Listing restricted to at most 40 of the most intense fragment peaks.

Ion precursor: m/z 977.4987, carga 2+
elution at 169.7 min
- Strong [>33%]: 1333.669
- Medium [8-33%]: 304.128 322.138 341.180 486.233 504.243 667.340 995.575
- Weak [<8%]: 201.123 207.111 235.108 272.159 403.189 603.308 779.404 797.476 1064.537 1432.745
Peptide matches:
1. SIASYVPTAGLDNYVQGAK | fairly high
Formula: C87H136N22O29 | Theoretical neutral mass: 1952.9844 Da | Precursor mass error: -0.8 ppm | Bond coverage: 6 of 18 | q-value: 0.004 | Source protein: Beta-ketoacyl-acyl-carrier-protein synthase I (PP_4379, Q88ES4) | Neutral mass: 1952.983 Da | Order not shown by the fragments: S1-I2, S4-Y5, P7-A9, G10-D12, N13-K19
Peak annotations: 201.123 [b2], 272.159 [b3], 304.128 [ASY-H2O internal], 322.138 [ASY internal], 341.180 [b4-H2O], 504.243 [b5-H2O], 603.308 [b6-H2O], 667.340 [y13²⁺], 779.404 [y7], 1064.537 [y10], 1333.669 [y13], 1432.745 [y14]

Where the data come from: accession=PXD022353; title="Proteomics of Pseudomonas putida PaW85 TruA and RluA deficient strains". The material is from Pseudomonas putida KT2440. Experimental condition: strain: PaW85 (KT2440 isogenic); material: whole cells; genotype: rluA deletion; medium: M9 glucose + casamino acids; time: mid-log phase. Cleaved with trypsin. The instrument was LTQ Orbitrap XL.